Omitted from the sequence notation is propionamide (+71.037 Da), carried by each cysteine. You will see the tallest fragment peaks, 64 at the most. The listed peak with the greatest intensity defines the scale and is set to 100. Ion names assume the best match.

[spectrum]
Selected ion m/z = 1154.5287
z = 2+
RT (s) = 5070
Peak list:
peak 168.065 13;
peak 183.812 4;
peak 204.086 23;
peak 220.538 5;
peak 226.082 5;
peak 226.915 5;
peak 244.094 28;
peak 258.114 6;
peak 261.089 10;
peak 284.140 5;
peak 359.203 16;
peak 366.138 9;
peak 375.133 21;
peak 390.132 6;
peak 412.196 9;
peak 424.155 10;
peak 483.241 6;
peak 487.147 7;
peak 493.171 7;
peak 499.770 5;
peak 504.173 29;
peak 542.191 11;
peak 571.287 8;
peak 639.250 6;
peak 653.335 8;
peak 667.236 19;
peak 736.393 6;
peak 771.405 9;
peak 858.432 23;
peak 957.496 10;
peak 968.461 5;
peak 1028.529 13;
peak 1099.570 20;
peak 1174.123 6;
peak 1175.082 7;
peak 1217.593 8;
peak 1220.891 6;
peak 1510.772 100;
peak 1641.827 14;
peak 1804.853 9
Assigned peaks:
m/z 226.08: b2-H2O
m/z 244.09: b2
m/z 261.09: internal EM
m/z 284.14: internal PW
m/z 375.13: b3
m/z 390.13: internal EME
m/z 412.20: internal PWQ
m/z 424.16: internal MEY
m/z 487.15: b4-NH3
m/z 504.17: b4
m/z 571.29: y4
m/z 653.34: internal PWQAAV
m/z 667.24: b5
m/z 771.41: y6
m/z 858.43: y7
m/z 957.50: y8
m/z 1028.53: y9
m/z 1099.57: y10
m/z 1510.77: y13
m/z 1641.83: y14
m/z 1804.85: y15
Suggested sequence: NEMEYMPWQAAVSSLNYFK, probability 0.99
Modified residues: none
Elemental formula: C105H150N24O31S2
Theoretical neutral mass: 2307.0340 Da
Precursor mass error: +3.8 ppm
Intensity explained: 70%
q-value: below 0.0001
Protein: Aminopeptidase N (ANPEP, P79098)
Residues: 687-705
Precursor neutral mass: 2307.043 Da
Stretches of unproven order: N1-E2, P7-Q9, S14-L15, N16-K19

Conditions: The sample material stems from Bos taurus. Proteins were subjected to digestion with trypsin. Acquisition was done on Q Exactive HF.